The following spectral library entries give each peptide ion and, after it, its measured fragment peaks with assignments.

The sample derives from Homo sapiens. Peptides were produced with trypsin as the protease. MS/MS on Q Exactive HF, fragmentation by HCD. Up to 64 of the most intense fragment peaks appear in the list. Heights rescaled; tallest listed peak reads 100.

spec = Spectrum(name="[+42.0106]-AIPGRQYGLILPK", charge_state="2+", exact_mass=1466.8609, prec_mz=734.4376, ions={
    244.166: (100, "y2"),
    1224.713: (52, "b11"),
    1111.627: (37, "b10"),
    998.547: (30, "b9"),
    1196.719: (28, "a11"),
    129.102: (27, "y1-18"),
    674.328: 22,
    226.156: (16, "y2-18"),
    147.113: (15, "y1"),
    357.250: (14, "y3"),
    885.470: 12,
    1083.616: 12,
    795.433: 11,
    302.941: 8,
    1241.726: (8, "y11"),
    216.914: 8,
    120.081: 7,
    621.372: (7, "y11(2+)"),
    1199.567: 6,
    848.444: 6,
    386.708: 6,
    110.072: 6,
    143.118: 6,
    175.119: 6,
    242.150: 5,
    216.939: 5,
    130.086: (5, "y1-17"),
    136.075: (4, "imm(Y)"),
    159.092: 4,
    970.547: (4, "a9"),
    443.248: 4,
    209.130: (3, "b2-18"),
    227.139: (3, "b2"),
    131.118: 3,
    253.165: 3,
    211.145: (3, "int IP"),
    789.346: 3,
    123.510: 3,
    772.412: 3,
    1023.578: 3,
    102.055: 3,
    1200.608: 3,
    183.148: (2, "int IP-28"),
    717.923: 2,
    899.417: 2,
    792.910: 2,
    225.123: 2,
    202.082: 2,
    710.374: 2,
    1002.530: 2,
    888.422: 2,
    804.479: 2,
    825.399: 2,
    118.376: 2,
    201.124: 2,
    173.093: 2,
    289.871: 2
})
How sure: 0.99